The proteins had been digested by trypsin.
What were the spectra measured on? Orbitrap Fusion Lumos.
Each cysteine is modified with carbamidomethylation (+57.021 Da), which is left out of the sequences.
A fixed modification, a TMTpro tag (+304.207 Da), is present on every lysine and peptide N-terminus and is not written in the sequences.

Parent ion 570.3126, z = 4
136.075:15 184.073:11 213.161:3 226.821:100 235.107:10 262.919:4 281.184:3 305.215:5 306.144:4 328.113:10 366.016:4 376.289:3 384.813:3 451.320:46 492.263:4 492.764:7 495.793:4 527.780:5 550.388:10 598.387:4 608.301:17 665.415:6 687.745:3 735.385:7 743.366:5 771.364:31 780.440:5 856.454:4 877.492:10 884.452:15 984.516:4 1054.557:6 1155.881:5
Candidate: MGDYIVAYALPDDVK
Estimated probability: 99%
Molecular formula: C92[13C]14H166N18[15N]4O30S | Calculated monoisotopic mass: 2277.2212 Da | Matched intensity: 55% | Bonds covered: 10 of 14 | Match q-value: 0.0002 | Residues whose order the peaks leave open: M1-D3, V6-A7, Y8-A9
Marked peaks: immonium Y = 136.075, int. IV = 213.161, int. AY = 235.107, intact tag = 305.215, int. AYA = 306.144, int. PDD = 328.113, y1 = 451.320, y6++ = 495.793, y2 = 550.388, b3 = 608.301, y3 = 665.415, a4 = 743.366, b4 = 771.364, y4 = 780.440, a5 = 856.454, y5 = 877.492, b5 = 884.452, b7 = 1054.557